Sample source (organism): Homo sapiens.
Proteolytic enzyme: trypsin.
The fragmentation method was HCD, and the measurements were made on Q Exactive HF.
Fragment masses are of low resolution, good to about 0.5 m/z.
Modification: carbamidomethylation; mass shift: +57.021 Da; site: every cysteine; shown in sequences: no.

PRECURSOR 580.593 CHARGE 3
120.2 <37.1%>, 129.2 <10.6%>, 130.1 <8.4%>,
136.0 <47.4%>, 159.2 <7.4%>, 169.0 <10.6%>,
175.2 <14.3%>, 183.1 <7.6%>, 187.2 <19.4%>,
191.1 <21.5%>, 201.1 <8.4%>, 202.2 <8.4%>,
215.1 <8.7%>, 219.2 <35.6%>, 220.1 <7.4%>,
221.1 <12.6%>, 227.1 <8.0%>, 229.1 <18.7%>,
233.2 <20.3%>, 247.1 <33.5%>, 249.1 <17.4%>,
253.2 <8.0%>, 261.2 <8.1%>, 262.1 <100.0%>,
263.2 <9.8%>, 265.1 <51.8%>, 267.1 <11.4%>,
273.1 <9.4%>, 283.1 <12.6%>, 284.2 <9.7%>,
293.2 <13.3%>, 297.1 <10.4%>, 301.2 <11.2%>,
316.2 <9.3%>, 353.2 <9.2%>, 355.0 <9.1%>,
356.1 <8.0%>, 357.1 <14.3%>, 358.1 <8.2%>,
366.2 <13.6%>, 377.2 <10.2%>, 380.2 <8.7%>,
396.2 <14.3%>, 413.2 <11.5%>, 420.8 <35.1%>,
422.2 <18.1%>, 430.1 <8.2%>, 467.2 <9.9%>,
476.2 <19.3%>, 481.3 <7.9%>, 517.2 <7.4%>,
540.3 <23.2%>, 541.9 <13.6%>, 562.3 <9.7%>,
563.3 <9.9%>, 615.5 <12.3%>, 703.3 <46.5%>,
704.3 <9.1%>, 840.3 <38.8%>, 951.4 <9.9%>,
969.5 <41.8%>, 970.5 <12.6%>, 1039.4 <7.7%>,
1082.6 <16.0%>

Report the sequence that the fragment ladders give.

The neutral mass calculated from the precursor m/z 580.593 and charge 3+ is 1738.757 Da.

Reading the y ions from the C-terminus, with water plus a proton (19.018) as the start:
y1 175.2: +156.2 = R
y2 262.1: +86.9 = S
y3 377.2: +115.1 = D
y4 540.3: +163.1 = Y
y5 703.3: +163.0 = Y
y6 840.3: +137.0 = H
y7 969.5: +129.2 = E
y8 1082.6: +113.1 = L/I
Last y ion to whole peptide (MH+): 657.2 = a gap of unknown composition

The steps fix [657.2 Da]LEHYYDSR, where a mass stands for residues that they leave open. L = Leu or Ile.

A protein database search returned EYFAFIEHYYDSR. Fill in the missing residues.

- EYFAF: calculated 657.280, observed 657.2
Peptide mass: 1738.763 Da (calculated).

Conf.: 99%
Identified fragments:
ion	m/z
Imm-F	120.2
Imm-Y	136.0
y1	175.2
y2	262.1
a2	265.1
b2	293.2
y3	377.2
y6 2+	420.8
b3-H2O	422.2
y4	540.3
y8 2+	541.9
y9 2+	615.5
y5	703.3
y5 isotope	704.3
y6	840.3
y7	969.5
y7 isotope	970.5
y8	1082.6